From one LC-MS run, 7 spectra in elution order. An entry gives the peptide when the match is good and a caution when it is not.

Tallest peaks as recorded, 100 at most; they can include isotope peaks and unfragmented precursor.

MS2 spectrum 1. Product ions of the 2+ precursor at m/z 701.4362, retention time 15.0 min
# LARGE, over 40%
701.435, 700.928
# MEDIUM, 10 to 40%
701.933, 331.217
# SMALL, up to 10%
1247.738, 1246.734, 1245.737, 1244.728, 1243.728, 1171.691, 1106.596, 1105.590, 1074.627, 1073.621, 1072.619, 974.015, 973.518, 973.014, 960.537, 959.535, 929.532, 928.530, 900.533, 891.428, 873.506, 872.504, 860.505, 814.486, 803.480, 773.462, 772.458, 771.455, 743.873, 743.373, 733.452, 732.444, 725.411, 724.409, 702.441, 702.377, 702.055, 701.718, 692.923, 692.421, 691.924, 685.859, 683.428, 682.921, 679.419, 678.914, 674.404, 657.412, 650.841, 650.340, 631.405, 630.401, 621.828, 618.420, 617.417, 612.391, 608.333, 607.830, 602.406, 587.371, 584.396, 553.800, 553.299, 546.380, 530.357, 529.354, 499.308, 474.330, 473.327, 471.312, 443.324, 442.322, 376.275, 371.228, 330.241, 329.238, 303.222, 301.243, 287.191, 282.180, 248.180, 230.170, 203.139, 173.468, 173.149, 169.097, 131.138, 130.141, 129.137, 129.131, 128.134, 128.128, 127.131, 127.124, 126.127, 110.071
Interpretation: (tmt)-VISTPSNPK(tmt) isolated at M+1 - 90%
Protein's organism: Chaetomium thermophilum
Identified fragments: y(1) at 376.275; y(2) at 473.327; y(3) at 587.371; y(4) at 674.404; y(5) at 771.455; y(6) at 872.504; y(7) at 959.535; y(8) at 1072.619; b(1) at 329.238; b(2) at 442.322; b(3) at 529.354; b(4) at 630.401; b(6) at 814.486; b(7) at 928.530; b(4)-18 at 612.391; a(1) at 301.243; a(4) at 602.406; a(7) at 900.533; parent-18^2 at 691.924; parent-17^2 at 692.421; parent^2 at 700.928; whole tag at 230.170; reporter ion at 126.127; reporter ion at 127.124; reporter ion at 127.131; reporter ion at 128.128; reporter ion at 128.134; reporter ion at 129.131; reporter ion at 129.137; reporter ion at 130.141; reporter ion at 131.138; b(1) M+1 at 330.241; b(2) M+1 at 443.324; y(2) M+1 at 474.330; b(3) M+1 at 530.357; b(4) M+1 at 631.405; parent-17^2 M+1 at 692.923; parent^2 M+1 at 701.435; parent^2 M+2 at 701.933; parent^2 M+3 at 702.441; y(5) M+1 at 772.458; y(5) M+2 at 773.462; y(6) M+1 at 873.506; b(7) M+1 at 929.532; y(7) M+1 at 960.537; y(8) M+1 at 1073.621; y(8) M+2 at 1074.627

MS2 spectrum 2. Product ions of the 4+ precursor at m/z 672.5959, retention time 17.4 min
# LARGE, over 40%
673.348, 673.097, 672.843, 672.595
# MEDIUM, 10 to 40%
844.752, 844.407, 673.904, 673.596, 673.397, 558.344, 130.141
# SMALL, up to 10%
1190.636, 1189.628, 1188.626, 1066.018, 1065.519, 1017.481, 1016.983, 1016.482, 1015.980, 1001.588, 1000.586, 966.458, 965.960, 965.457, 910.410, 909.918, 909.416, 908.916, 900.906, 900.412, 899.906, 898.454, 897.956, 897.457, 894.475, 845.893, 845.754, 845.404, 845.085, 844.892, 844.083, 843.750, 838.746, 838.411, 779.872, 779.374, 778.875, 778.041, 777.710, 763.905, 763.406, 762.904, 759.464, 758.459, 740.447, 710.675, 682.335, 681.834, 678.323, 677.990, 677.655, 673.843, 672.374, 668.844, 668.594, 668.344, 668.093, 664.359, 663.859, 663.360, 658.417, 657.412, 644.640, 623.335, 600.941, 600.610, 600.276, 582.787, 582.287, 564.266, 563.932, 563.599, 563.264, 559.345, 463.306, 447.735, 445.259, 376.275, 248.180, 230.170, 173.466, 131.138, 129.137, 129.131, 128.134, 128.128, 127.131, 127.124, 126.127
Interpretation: (tmt)-AGSIVTIEMH(cam)AQPGDRDC(cam)SK(tmt) - 75%
Identified fragments: y(1) at 376.275; y(2) at 463.306; y(3) at 623.335; y(5)^2 at 447.735; y(8)^2 at 582.287; y(10)^2 at 681.834; y(11)^2 at 778.875; y(12)^3 at 563.264; y(13)^2 at 908.916; y(14)^2 at 965.457; y(15)^2 at 1015.980; y(15)^3 at 677.655; y(16)^2 at 1065.519; y(16)^3 at 710.675; b(3) at 445.259; b(4) at 558.344; b(5) at 657.412; b(6) at 758.459; b(8) at 1000.586; b(10)^2 at 663.360; b(12)^2 at 762.904; b(15)^2 at 897.457; y(13)-18^2 at 899.906; b(6)-18 at 740.447; parent-18^4 at 668.093; parent-17^4 at 668.344; parent^4 at 672.595; whole tag at 230.170; reporter ion at 126.127; reporter ion at 127.124; reporter ion at 127.131; reporter ion at 128.128; reporter ion at 128.134; reporter ion at 129.131; reporter ion at 129.137; reporter ion at 130.141; reporter ion at 131.138; b(4) M+1 at 559.345; y(12)^3 M+1 at 563.599; y(12)^3 M+2 at 563.932; y(12)^3 M+3 at 564.266; y(8)^2 M+1 at 582.787; b(5) M+1 at 658.417; b(10)^2 M+1 at 663.859; b(10)^2 M+2 at 664.359; parent-17^4 M+1 at 668.594; parent-17^4 M+2 at 668.844; parent^4 M+1 at 672.843; parent^4 M+2 at 673.097; parent^4 M+3 at 673.348; y(15)^3 M+1 at 677.990; y(15)^3 M+2 at 678.323; y(10)^2 M+1 at 682.335; b(6) M+1 at 759.464; b(12)^2 M+1 at 763.406; b(12)^2 M+2 at 763.905; y(11)^2 M+1 at 779.374; y(11)^2 M+2 at 779.872; b(15)^2 M+1 at 897.956; b(15)^2 M+2 at 898.454; y(13)-18^2 M+1 at 900.412; y(13)-18^2 M+2 at 900.906; y(13)^2 M+1 at 909.416; y(13)^2 M+2 at 909.918; y(14)^2 M+1 at 965.960; y(14)^2 M+2 at 966.458; b(8) M+1 at 1001.588; y(15)^2 M+1 at 1016.482; y(15)^2 M+2 at 1016.983; y(15)^2 M+3 at 1017.481; y(16)^2 M+1 at 1066.018

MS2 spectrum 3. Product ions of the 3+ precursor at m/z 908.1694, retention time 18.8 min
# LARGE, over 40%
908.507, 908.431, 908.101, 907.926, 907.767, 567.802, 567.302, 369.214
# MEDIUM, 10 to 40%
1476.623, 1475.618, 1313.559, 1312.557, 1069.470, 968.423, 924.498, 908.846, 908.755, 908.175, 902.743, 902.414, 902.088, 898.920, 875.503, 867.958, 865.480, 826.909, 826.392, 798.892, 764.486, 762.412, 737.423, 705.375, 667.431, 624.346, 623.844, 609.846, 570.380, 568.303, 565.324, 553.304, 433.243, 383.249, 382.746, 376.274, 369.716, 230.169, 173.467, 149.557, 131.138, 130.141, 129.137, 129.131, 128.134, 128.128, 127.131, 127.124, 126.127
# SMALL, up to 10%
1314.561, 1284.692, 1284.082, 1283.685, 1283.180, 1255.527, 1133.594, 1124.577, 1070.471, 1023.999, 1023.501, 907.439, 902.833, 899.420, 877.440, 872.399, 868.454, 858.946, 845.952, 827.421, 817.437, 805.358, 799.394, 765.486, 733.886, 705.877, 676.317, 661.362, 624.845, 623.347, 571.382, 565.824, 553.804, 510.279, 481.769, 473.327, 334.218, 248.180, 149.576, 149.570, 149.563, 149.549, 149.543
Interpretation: (tmt)-MQAK(tmt)PN(deam)SSTTQTLIQEEK(tmt) - 75% / (tmt)-MQ(deam)AK(tmt)PNSSTTQTLIQEEK(tmt) - 10%
Positional isomers that this scan does not fully resolve.
Protein's organism: Chaetomium thermophilum
Identified fragments for the first candidate: y(1) at 376.274; y(4) at 762.412; y(5) at 875.503; b(6)^2 at 565.324; b(11)^2 at 817.437; b(12)^2 at 867.958; b(13)^2 at 924.498; b(12)-18^2 at 858.946; whole tag at 230.169; reporter ion at 126.127; reporter ion at 127.124; reporter ion at 127.131; reporter ion at 128.128; reporter ion at 128.134; reporter ion at 129.131; reporter ion at 129.137; reporter ion at 130.141; reporter ion at 131.138; b(6)^2 M+1 at 565.824; b(12)^2 M+1 at 868.454

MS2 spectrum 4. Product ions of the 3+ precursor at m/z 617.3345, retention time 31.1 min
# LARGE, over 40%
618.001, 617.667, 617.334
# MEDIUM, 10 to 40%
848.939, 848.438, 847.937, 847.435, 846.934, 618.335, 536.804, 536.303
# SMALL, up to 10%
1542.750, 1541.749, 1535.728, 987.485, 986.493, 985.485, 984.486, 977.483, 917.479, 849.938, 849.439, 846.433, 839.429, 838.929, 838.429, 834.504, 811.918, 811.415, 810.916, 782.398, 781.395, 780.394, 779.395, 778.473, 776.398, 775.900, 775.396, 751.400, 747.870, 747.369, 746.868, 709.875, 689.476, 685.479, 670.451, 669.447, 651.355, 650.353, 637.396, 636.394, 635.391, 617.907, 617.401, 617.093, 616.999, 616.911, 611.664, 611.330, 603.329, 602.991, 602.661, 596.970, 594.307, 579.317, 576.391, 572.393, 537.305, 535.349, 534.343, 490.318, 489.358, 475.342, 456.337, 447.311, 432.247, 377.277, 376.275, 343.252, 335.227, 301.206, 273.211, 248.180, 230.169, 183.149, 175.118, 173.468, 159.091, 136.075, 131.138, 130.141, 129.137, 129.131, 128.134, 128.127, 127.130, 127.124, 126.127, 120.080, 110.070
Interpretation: no reliable match

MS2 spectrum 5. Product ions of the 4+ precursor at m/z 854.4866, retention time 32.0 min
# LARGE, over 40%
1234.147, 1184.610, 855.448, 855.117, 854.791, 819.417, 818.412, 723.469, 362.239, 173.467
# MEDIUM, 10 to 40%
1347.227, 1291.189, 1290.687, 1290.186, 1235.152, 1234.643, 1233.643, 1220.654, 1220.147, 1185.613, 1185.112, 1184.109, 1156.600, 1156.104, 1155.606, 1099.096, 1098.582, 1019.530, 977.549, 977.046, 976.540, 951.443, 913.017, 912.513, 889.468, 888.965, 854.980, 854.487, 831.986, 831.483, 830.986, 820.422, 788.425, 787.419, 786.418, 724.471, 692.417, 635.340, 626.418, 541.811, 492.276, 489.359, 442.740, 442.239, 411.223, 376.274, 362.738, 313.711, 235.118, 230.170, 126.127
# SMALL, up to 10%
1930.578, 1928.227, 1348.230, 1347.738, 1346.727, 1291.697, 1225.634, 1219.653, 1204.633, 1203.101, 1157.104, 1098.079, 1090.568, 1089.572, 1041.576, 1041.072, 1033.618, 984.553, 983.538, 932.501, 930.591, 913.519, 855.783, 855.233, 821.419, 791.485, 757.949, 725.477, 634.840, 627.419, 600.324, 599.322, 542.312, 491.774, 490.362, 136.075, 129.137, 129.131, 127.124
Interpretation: (tmt)-VSLYVIENRPLFYQQDN(deam)GVLLPHLK(tmt) - 80% / (tmt)-VSLYVIENRPLFYQQ(deam)DNGVLLPHLK(tmt) - 15%
Positional isomers that this scan does not fully resolve.
Protein's organism: Chaetomium thermophilum
Identified fragments for the first candidate: y(1) at 376.274; y(2) at 489.359; y(3) at 626.418; y(3)^2 at 313.711; y(4) at 723.469; y(4)^2 at 362.239; b(4) at 692.417; b(5) at 791.485; b(7) at 1033.618; b(12)^2 at 830.986; b(13)^2 at 912.513; b(14)^2 at 976.540; b(16)^2 at 1098.079; b(17)^2 at 1155.606; b(18)^2 at 1184.109; b(19)^2 at 1233.643; b(20)^2 at 1290.186; b(21)^2 at 1346.727; b(16)-17^2 at 1089.572; parent^4 at 854.487; immonium Y at 136.075; whole tag at 230.170; reporter ion at 126.127; reporter ion at 127.124; reporter ion at 129.131; reporter ion at 129.137; y(4)^2 M+1 at 362.738; y(2) M+1 at 490.362; y(3) M+1 at 627.419; y(4) M+1 at 724.471; y(4) M+2 at 725.477; b(12)^2 M+1 at 831.483; b(12)^2 M+2 at 831.986; b(13)^2 M+1 at 913.017; b(13)^2 M+2 at 913.519; b(14)^2 M+1 at 977.046; b(14)^2 M+2 at 977.549; b(16)^2 M+1 at 1098.582; b(17)^2 M+1 at 1156.104; b(17)^2 M+2 at 1156.600; b(17)^2 M+3 at 1157.104; b(18)^2 M+1 at 1184.610; b(18)^2 M+2 at 1185.112; b(18)^2 M+3 at 1185.613; b(19)^2 M+1 at 1234.147; b(19)^2 M+2 at 1234.643; b(19)^2 M+3 at 1235.152; b(20)^2 M+1 at 1290.687; b(20)^2 M+2 at 1291.189; b(20)^2 M+3 at 1291.697; b(21)^2 M+1 at 1347.227; b(21)^2 M+2 at 1347.738; b(21)^2 M+3 at 1348.230

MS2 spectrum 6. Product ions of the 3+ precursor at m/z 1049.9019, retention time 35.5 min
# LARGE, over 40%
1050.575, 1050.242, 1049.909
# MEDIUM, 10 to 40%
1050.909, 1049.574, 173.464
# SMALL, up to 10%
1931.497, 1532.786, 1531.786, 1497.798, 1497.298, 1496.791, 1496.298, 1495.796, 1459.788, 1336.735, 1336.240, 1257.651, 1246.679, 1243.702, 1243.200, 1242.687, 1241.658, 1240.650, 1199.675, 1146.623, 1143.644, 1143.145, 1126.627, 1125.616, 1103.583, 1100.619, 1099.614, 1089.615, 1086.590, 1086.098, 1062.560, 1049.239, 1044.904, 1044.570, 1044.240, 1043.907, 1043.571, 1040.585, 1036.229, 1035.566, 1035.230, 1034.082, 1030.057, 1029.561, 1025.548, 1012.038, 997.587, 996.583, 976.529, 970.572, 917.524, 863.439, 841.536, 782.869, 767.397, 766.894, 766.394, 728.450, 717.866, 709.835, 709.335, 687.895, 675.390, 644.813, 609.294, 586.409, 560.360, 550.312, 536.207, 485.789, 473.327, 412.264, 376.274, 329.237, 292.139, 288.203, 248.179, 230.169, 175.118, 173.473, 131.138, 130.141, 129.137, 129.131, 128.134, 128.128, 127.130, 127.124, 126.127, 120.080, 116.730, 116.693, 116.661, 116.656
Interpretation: (tmt)-VINATIEEFVTGLPH(cam)DEPIQIAGELR - 75%
Identified fragments: y(1) at 175.118; y(2) at 288.203; y(9) at 996.583; y(10) at 1125.616; y(11) at 1240.650; y(12)^2 at 717.866; y(13) at 1531.786; y(13)^2 at 766.394; b(1) at 329.237; b(5) at 728.450; b(6) at 841.536; b(7) at 970.572; b(8) at 1099.614; b(9) at 1246.679; b(16)^2 at 1012.038; int(PH(cam)DE) at 536.207; immonium F at 120.080; whole tag at 230.169; reporter ion at 126.127; reporter ion at 127.124; reporter ion at 127.130; reporter ion at 128.128; reporter ion at 128.134; reporter ion at 129.131; reporter ion at 129.137; reporter ion at 130.141; reporter ion at 131.138; y(13)^2 M+1 at 766.894; y(13)^2 M+2 at 767.397; y(9) M+1 at 997.587; b(8) M+1 at 1100.619; y(10) M+1 at 1126.627; y(11) M+1 at 1241.658; y(13) M+1 at 1532.786

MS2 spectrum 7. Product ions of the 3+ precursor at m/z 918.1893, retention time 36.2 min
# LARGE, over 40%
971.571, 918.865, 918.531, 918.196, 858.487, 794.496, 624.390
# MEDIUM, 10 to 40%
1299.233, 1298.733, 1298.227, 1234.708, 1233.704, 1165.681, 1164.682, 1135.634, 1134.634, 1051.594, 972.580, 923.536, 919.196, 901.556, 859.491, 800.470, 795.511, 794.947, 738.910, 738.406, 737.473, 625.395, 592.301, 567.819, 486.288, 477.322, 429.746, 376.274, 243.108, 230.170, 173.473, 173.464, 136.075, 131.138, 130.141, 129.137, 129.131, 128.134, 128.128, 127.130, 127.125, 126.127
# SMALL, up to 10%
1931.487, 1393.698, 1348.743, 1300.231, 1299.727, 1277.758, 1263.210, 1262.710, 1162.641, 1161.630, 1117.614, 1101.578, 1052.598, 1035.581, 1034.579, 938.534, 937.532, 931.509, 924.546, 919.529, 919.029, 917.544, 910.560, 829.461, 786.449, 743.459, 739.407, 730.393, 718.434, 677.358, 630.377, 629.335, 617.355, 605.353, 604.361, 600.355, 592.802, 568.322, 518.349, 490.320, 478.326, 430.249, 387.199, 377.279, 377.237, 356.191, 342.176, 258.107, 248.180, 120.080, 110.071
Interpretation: (tmt)-FIDIFEAE(cam)AIK(tmt)IEEAAAK(tmt) - 25% / (tmt)-FIDIFE(cam)AEAIK(tmt)IEEAAAK(tmt) - 10%
Positional isomers that this scan does not fully resolve.
Identified fragments for the first candidate: y(1) at 376.274; y(3) at 518.349; b(1) at 377.237; b(2) at 490.320; b(3) at 605.353; b(4) at 718.434; y(6)-18 at 829.461; parent^3 at 918.196; immonium F at 120.080; whole tag at 230.170; reporter ion at 126.127; reporter ion at 127.125; reporter ion at 127.130; reporter ion at 128.128; reporter ion at 128.134; reporter ion at 129.131; reporter ion at 129.137; reporter ion at 130.141; reporter ion at 131.138; y(1) M+1 at 377.279; parent^3 M+1 at 918.531; parent^3 M+2 at 918.865; parent^3 M+3 at 919.196

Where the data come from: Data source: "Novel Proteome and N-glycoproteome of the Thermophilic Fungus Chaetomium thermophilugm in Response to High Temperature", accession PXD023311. The sample under study is from Thermochaetoides thermophila. The sample: strain: CGMCC 3.17990; material: mycelium; medium: CCM medium; time: 3 days growth; temperature: 30, 50 and 55 °C mixed in one TMT set; fraction: 18. Proteins were subjected to digestion with trypsin. Setup: Q Exactive Plus, HCD.